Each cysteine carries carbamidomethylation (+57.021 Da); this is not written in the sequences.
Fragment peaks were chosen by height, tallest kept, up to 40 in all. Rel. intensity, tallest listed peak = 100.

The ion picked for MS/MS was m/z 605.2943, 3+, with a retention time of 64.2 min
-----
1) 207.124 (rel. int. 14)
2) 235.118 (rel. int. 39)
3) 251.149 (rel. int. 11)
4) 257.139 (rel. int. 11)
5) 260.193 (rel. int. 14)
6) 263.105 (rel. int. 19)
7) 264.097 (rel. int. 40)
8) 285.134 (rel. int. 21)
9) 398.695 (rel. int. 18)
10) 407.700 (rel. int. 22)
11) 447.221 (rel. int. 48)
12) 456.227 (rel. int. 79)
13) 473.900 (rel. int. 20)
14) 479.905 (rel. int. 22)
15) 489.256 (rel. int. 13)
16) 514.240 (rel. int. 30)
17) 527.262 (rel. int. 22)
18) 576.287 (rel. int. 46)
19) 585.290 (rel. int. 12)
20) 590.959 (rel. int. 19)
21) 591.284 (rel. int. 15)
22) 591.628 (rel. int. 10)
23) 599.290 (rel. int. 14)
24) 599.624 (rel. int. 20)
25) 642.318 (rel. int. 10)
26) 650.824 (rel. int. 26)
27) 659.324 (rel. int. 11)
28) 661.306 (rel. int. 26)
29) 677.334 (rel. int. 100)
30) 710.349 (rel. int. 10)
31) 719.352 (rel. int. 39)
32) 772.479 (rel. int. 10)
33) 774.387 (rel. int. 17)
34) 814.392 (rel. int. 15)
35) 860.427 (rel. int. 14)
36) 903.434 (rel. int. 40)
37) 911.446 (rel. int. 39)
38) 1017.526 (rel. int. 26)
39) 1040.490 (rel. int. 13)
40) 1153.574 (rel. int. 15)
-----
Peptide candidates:
1) [Carbamyl]-GYLHFLEPHTSGWAR, probability 99%
PTMs: carbamylation on the N-terminus | Chemical formula: C84H116N24O22 | Monoisotopic mass: 1812.8696 Da | Backbone bonds with an ion: 10 of 14 | Protein: Kinesin-like protein KIF1A (KIF1A, Q12756) | Protein positions: 1580-1594 | Neutral mass: 1812.861 Da
Fragment ions:
int(PH-CO)	207.124
int(PH)	235.118
int(LH)	251.149
int(HF-CO)	257.139
b(2)+	264.097
int(HF)	285.134
y(7)-H2O++	398.695
y(7)++	407.700
y(8)-H2O++	447.221
y(8)++	456.227
y(12)+++	479.905
y(4)+	489.256
b(4)+	514.240
int(HFLE)	527.262
y(5)+	576.287
precursor-H2O+++	599.290
precursor-NH3+++	599.624
y(11)++	650.824
y(6)-H2O+	659.324
b(5)+	661.306
y(6)+	677.334
y(12)-H2O++	710.349
y(12)++	719.352
b(6)+	774.387
y(7)+	814.392
b(7)+	903.434
y(8)+	911.446
y(9)+	1040.490
y(10)+	1153.574

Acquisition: Organism: Homo sapiens. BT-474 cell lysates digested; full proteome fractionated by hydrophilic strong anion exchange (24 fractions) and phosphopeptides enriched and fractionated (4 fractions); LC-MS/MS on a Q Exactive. Sample details: strain: BT-474; material: cultured breast cancer cells; extract: full proteome, hydrophilic strong anion exchange fractionation; fraction: 18. Cleavage enzyme: trypsin. Tandem mass spectra were obtained by HCD.